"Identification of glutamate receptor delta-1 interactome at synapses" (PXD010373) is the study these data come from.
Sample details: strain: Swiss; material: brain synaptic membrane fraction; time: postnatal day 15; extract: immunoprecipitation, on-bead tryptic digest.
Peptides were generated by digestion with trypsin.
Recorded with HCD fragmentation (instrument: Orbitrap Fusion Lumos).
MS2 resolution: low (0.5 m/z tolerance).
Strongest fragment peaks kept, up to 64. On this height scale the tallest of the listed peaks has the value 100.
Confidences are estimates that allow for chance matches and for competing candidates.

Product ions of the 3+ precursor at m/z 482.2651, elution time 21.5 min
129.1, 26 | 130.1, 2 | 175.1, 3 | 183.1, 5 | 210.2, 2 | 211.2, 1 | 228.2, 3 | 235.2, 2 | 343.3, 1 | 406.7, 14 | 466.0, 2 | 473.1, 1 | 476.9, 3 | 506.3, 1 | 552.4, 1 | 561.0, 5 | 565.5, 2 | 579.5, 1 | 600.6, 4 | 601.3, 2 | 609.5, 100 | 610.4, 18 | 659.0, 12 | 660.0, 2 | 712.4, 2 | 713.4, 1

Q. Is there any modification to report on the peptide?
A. No, nothing to report.

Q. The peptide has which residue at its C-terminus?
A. R, arginine.

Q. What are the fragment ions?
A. 175.1 = y1 +R, 712.4 = y5, 561.0 = y8++ +HRD, 609.5 = y9++ +P, 406.7 = y9+++, 659.0 = y10++ +V, 228.2 = b2 +KV

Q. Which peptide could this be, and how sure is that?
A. KVPHRDFYNIR (99%)

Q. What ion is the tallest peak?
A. Peak m/z 609.5 -> y9++: the last 9 residues (PHRDFYNIR), charge 2+.

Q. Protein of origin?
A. AMP deaminase 2 (Ampd2, Q9DBT5), residues 349 to 359.

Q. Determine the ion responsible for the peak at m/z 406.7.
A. Peak at m/z 406.7, assigned y9+++: the last 9 residues (PHRDFYNIR), charge 3+.